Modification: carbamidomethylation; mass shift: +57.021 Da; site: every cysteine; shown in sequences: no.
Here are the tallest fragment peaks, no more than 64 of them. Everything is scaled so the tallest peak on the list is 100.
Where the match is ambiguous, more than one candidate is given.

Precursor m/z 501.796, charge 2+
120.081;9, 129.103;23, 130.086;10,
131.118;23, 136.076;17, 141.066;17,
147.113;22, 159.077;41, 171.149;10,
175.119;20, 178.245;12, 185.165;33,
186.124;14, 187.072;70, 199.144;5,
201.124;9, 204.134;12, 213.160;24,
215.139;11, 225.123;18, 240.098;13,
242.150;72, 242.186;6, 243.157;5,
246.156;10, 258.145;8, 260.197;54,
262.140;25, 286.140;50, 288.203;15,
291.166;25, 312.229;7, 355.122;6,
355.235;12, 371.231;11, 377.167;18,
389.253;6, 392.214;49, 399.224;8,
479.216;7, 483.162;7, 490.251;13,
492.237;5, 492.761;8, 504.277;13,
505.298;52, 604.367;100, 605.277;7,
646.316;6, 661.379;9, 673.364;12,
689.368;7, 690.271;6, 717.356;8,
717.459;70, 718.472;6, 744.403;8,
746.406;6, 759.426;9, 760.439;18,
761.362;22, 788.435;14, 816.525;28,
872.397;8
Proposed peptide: GEVIVITSGK
Certainty: very strong
Mods: none
Formula: C44H79N11O15
Calculated monoisotopic mass: 1001.5757 Da
Intensity explained: 48%
Cleavages seen: 8 of 9
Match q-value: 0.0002
Order not fixed by the main ion series: G1-E2
Peak identities:
129.103 → y1-H2O
130.086 → y1-NH3
147.113 → y1
159.077 → a2
185.165 → internal-VI-CO
186.124 → y2-H2O
187.072 → b2
204.134 → y2
213.160 → internal-VI
215.139 → internal-IT
258.145 → a3
286.140 → b3
291.166 → y3
312.229 → internal-VIV
371.231 → a4
392.214 → y4
399.224 → b4
505.298 → y5
604.367 → y6
816.525 → y8

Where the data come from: organism=Moorella thermoacetica ATCC 39073. Sample details: strain: ATCC 39073. For digestion, trypsin was used. The measurements used Orbitrap Fusion Lumos as the mass spectrometer and HCD for fragmentation.